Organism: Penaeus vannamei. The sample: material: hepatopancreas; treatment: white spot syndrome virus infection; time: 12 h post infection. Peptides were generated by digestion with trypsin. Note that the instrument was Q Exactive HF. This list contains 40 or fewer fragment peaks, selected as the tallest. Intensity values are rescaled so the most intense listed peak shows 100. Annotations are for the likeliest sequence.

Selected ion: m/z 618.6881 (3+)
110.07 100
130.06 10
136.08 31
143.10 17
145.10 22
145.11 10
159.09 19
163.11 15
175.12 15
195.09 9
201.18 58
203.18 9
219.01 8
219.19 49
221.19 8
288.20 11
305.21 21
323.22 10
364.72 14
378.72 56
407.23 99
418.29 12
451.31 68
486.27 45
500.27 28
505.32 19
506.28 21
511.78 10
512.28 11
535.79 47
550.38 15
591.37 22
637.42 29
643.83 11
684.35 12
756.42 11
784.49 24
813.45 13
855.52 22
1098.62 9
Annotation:
ion	m/z
y1 +K[iTRAQ8plex]	451.31
y2 +V	550.38
y3 +S	637.42
y4 +F	784.49
y5 +A	855.52
y7 +GW	1098.62
b3 +[iTRAQ8plex]-GSG	506.28
b5 +LH	756.42
b5++	378.72
b6 +G	813.45
b6++	407.23
b7++ +W	500.27
b8++ +A	535.79
b10-H2O++	643.83
int(HG)	195.09
imm(H)	110.07
imm(W)	159.09
Candidates:
  [iTRAQ8plex]-GSGLHGWAFSVK[iTRAQ8plex] (confident, 99%)
Modifications: an iTRAQ 8-plex tag on the N-terminus and an iTRAQ 8-plex tag on K12
Calculated monoisotopic mass: 1853.0409 Da
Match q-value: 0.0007
Specificity: one end was not made by the enzyme
Order not shown by the fragments: G1-G3, L4-H5